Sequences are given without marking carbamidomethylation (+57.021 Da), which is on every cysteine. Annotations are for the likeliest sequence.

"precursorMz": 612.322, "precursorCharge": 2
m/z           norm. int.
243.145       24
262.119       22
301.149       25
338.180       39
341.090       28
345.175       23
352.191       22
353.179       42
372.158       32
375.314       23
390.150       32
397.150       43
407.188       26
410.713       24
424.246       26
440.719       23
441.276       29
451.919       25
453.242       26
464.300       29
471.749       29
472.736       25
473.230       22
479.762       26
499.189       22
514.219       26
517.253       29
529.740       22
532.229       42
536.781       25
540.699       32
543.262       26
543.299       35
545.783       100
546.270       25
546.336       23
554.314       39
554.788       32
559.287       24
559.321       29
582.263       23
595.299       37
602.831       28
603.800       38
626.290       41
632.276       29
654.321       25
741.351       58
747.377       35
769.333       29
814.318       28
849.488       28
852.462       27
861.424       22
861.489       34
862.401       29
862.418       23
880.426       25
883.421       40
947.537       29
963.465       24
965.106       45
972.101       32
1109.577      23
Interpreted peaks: 517.253 -> y5, 654.321 -> y6, 741.351 -> y7, 554.788 -> b10 2+, 353.179 -> b3-NH3, 747.377 -> b7-NH3, 861.424 -> b8-H2O, 862.401 -> b8-NH3, 963.465 -> b9-NH3, 545.783 -> b10-H2O 2+, 546.270 -> b10-NH3 2+, 603.800 -> p-NH3 2+, 338.180 -> LSH internal, 345.175 -> DTK internal
Peptide candidates: {"QQLLSHGDTKP": "good"}
Formula: C52H86N16O18
Intensity explained: 27%
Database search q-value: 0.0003
Protein: tRNA (guanosine(18)-2'-O)-methyltransferase TARBP1 (TARBP1, Q13395)
Taxon: Homo sapiens
Measured neutral mass: 1222.629 Da
Order not shown by the fragments: Q1-L4, G7-K10

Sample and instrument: In terms of species, the sample is from Homo sapiens. The digesting enzyme was trypsin.